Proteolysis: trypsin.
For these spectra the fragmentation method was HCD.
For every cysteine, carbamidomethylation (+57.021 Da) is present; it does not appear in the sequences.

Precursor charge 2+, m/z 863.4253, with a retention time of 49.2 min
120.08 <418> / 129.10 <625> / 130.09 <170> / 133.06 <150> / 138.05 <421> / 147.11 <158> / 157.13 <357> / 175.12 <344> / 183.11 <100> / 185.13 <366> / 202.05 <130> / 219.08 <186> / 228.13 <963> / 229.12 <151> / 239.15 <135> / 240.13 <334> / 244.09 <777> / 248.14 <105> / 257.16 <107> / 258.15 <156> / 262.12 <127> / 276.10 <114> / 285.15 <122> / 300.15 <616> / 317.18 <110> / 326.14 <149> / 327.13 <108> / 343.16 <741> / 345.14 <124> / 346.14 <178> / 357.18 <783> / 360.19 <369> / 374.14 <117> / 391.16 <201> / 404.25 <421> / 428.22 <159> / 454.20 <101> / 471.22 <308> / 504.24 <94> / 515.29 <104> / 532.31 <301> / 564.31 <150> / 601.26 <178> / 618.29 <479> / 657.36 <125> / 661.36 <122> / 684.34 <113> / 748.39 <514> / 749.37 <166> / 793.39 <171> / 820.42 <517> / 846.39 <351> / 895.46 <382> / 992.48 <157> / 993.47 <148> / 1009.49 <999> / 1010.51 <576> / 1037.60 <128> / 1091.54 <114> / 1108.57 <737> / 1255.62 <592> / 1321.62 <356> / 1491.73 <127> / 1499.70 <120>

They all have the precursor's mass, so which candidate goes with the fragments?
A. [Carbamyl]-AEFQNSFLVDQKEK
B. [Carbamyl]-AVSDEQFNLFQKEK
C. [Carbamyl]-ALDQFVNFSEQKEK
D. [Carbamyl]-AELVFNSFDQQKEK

Pick C, [Carbamyl]-ALDQFVNFSEQKEK. Matched b and y ion counts: 5 for A, 3 for B, 13 for C and 6 for D.

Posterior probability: 99%
What each peak is:
147.11	y1
404.25	y3
532.31	y4
661.36	y5
748.39	y6
895.46	y7
1009.49	y8
1108.57	y9
1255.62	y10
228.13	b2
343.16	b3
471.22	b4
618.29	b5
129.10	y1-H2O
130.09	y1-NH3
258.15	y2-H2O
515.29	y4-NH3
992.48	y8-NH3
1091.54	y9-NH3
454.20	b4-NH3
601.26	b5-NH3
229.12	int. LD
244.09	int. DQ
257.16	int. QK
262.12	int. NF
327.13	int. SEQ-H2O
345.14	int. SEQ
357.18	int. LDQ
391.16	int. DQF
120.08	immonium F